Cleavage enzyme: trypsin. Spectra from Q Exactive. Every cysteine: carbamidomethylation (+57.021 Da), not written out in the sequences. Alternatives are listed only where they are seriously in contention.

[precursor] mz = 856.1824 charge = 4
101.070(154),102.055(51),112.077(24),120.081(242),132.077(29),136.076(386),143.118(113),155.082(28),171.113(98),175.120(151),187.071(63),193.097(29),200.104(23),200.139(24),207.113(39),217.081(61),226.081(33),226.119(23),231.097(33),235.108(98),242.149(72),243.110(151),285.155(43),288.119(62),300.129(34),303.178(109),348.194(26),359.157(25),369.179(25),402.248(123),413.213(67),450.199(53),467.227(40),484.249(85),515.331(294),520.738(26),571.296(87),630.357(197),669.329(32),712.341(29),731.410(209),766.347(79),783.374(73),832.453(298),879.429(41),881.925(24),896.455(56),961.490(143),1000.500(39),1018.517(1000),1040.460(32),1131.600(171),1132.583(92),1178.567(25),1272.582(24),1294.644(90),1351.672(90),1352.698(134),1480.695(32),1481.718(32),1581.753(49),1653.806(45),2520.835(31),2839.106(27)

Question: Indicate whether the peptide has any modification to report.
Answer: No modification to report.

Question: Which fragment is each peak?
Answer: 175.120 [y1], 303.178 [y2], 402.248 [y3], 515.331 [y4], 630.357 [y5], 731.410 [y6], 832.453 [y7], 961.490 [y8], 1018.517 [y9], 1131.600 [y10], 1351.672 [y12], 1581.753 [y14], 171.113 [b2], 285.155 [b3], 413.213 [b4], 484.249 [b5], 669.329 [b7], 783.374 [b8], 896.455 [b9], 1294.644 [b13], 1000.500 [y9-H2O], 881.925 [y16-H2O^2+], 467.227 [b5-NH3], 766.347 [b8-NH3], 879.429 [b9-NH3], 1178.567 [b12-NH3], 143.118 [a2], 187.071 [int EG], 200.104 [int QA], 207.113 [int SF-CO], 217.081 [int TD], 231.097 [int TE], 235.108 [int SF], 242.149 [int IQ], 243.110 [int NQ], 288.119 [int TEG], 300.129 [int GQN], 348.194 [int SFI], 359.157 [int ATEG], 101.070 [immonium Q], 102.055 [immonium E], 120.081 [immonium F], 136.076 [immonium Y]

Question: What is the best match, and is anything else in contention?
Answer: GLNQAGQNIQNGVSFIQATEGYLGETTDIVQR
Estimated probability: 0.99
Competing matches: none in contention

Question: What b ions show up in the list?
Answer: b2, b3, b4, b5, b7, b8, b9 and b13.

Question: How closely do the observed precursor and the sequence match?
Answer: That is an error of +2.8 ppm, since the calculated m/z is 856.1800.

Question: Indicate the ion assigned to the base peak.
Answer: m/z 1018.517 is due to y9, that is, the last 9 residues (GETTDIVQR), charge 1+.